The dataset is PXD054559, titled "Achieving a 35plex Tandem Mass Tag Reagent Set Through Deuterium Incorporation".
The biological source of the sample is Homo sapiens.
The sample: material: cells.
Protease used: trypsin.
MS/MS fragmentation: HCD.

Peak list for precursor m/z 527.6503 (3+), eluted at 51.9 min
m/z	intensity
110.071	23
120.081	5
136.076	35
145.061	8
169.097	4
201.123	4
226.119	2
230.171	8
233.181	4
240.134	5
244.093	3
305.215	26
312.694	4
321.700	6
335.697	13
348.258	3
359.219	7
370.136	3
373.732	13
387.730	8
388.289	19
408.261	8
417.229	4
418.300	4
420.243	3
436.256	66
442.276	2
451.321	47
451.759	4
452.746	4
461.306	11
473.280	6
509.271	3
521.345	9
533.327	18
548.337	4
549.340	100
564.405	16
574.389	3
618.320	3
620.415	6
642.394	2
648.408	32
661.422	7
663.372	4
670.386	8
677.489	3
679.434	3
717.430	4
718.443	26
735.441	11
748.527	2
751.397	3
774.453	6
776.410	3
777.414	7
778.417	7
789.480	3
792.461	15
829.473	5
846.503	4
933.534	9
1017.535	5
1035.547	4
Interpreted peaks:
- 451.321: y(1) +K[+304.2071]
- 564.405: y(2) +I
- 661.422: y(3) +D[-18.0106]
- 718.443: y(4) +G
- 789.480: y(5) +A
- 846.503: y(6) +G
- 933.534: y(7) +S
- 436.256: b(1) +[+304.2071]-M
- 549.340: b(2) +L
- 648.408: b(3) +V
- 735.441: b(4) +S
- 792.461: b(5) +G
- 1017.535: b(8) +AGD[-18.0106]
- 829.473: y(6)-NH3
- 717.430: b(4)-H2O
- 774.453: b(5)-H2O
- 408.261: a(1)
- 521.345: a(2)
- 620.415: a(3)
- 145.061: SG internal
- 305.215: tag ion
Leading candidate: [+304.2071]-MLVSGAGD[-18.0106]IK[+304.2071]
Posterior probability: 80%
Precursor neutral mass: 1579.929 Da